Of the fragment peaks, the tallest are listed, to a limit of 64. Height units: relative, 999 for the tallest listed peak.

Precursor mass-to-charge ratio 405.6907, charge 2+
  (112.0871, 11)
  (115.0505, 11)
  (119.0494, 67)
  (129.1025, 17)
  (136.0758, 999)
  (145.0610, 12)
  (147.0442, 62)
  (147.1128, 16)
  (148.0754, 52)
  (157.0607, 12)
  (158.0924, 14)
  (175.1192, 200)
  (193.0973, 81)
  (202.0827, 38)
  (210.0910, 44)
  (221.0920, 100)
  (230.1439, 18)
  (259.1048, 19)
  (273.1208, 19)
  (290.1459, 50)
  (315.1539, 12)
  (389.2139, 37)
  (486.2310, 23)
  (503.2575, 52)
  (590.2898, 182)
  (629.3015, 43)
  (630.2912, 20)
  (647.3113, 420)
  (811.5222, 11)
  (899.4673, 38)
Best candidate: YGSNVDR (99%)
Elemental formula: C33H51N11O13; Explained intensity: 86%; Cleavages seen: 6 of 6; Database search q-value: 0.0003; Taxon: Bacillus subtilis; Neutral mass: 809.367 Da
Matched peaks:
  (112.0871, 11) imm R-NH3
  (115.0505, 11) unassigned
  (119.0494, 67) unassigned
  (129.1025, 17) unassigned
  (136.0758, 999) imm Y
  (145.0610, 12) GS internal
  (147.0442, 62) unassigned
  (147.1128, 16) unassigned
  (148.0754, 52) unassigned
  (157.0607, 12) unassigned
  (158.0924, 14) y1-NH3
  (175.1192, 200) y1
  (193.0973, 81) a2
  (202.0827, 38) SN internal
  (210.0910, 44) unassigned
  (221.0920, 100) b2
  (230.1439, 18) unassigned
  (259.1048, 19) GSN internal
  (273.1208, 19) y2-NH3
  (290.1459, 50) y2
  (315.1539, 12) y6-H2O++
  (389.2139, 37) y3
  (486.2310, 23) y4-NH3
  (503.2575, 52) y4
  (590.2898, 182) y5
  (629.3015, 43) y6-H2O
  (630.2912, 20) unassigned
  (647.3113, 420) y6
  (811.5222, 11) unassigned
  (899.4673, 38) unassigned

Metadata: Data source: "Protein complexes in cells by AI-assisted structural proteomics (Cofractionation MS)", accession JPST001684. Species: Bacillus subtilis subsp. subtilis str. 168. Digest: trypsin. Analysis was carried out on Q Exactive.